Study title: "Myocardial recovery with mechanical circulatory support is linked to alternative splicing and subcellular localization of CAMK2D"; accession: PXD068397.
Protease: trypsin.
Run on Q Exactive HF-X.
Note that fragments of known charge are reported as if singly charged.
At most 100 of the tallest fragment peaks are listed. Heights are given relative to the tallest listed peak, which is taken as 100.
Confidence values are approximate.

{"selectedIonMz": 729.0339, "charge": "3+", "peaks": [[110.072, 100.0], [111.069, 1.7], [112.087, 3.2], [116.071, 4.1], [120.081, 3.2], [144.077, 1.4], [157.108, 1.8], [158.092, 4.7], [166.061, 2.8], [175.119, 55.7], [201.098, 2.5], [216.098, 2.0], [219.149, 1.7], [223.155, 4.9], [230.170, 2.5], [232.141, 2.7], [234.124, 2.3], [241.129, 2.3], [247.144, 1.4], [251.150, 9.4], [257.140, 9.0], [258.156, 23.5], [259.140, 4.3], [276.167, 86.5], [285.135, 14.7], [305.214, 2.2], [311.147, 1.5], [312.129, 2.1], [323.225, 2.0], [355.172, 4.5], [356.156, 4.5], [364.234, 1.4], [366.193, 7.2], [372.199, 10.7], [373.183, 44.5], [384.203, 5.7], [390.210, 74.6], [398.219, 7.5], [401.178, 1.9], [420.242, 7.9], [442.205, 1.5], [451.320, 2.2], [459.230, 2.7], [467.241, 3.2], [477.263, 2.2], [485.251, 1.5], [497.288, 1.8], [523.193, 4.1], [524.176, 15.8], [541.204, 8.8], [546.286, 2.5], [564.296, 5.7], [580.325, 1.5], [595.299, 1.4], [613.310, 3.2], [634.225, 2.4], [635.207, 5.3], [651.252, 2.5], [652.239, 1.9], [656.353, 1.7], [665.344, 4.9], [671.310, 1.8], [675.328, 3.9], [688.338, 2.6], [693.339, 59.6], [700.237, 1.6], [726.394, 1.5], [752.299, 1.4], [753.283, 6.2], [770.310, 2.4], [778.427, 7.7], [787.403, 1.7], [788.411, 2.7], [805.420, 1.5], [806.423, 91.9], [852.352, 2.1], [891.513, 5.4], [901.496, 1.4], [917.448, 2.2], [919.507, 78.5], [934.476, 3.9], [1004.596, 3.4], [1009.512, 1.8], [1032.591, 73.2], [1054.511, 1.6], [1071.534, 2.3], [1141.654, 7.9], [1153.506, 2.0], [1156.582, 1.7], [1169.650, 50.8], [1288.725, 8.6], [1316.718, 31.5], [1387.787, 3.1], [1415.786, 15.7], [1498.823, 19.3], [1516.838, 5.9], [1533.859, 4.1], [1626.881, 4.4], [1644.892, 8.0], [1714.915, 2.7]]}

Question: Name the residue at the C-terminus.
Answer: R, that is, arginine.

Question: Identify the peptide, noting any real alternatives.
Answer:
#1 (+304.21)-DGSELILHFVTQC(+47.98)NTR (90%)

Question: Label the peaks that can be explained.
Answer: imm. H (110.072), imm. R-NH3 (112.087), imm. F (120.081), y1-H2O (157.108), y1-NH3 (158.092), y1 (175.119), int NT (216.098), int FV-CO (219.149), int LH-CO (223.155), int FV (247.144), int LH (251.150), int HF-CO (257.140), y2-H2O (258.156), y2-NH3 (259.140), y2 (276.167), int HF (285.135), intact tag (305.214), int ILH (364.234), y3-H2O (372.199), y3-NH3 (373.183), int HFV (384.203), y3 (390.210), int LHF (398.219), b1 (420.242), b2 (477.263), int HFVT (485.251), int LHFV (497.288), y4-H2O (523.193), y4-NH3 (524.176), y4 (541.204), b3-H2O (546.286), b3 (564.296), y5-H2O (651.252), y5-NH3 (652.239), a4 (665.344), b4-H2O (675.328), b4 (693.339), y6-H2O (752.299), y6-NH3 (753.283), y6 (770.310), a5 (778.427), b5-H2O (788.411), b5 (806.423), y7-NH3 (852.352), a6 (891.513), b6-H2O (901.496), b6 (919.507), a7 (1004.596), b7 (1032.591), a8 (1141.654), y9 (1153.506), b8 (1169.650), a9 (1288.725), b9 (1316.718), a10 (1387.787), b10 (1415.786), b11-H2O (1498.823), b11 (1516.838), b12-H2O (1626.881), b12 (1644.892)

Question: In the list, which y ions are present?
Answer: y1, y2, y3, y4, y6 and y9.

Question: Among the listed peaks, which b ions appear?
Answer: b1, b2, b3, b4, b5, b6, b7, b8, b9, b10, b11 and b12.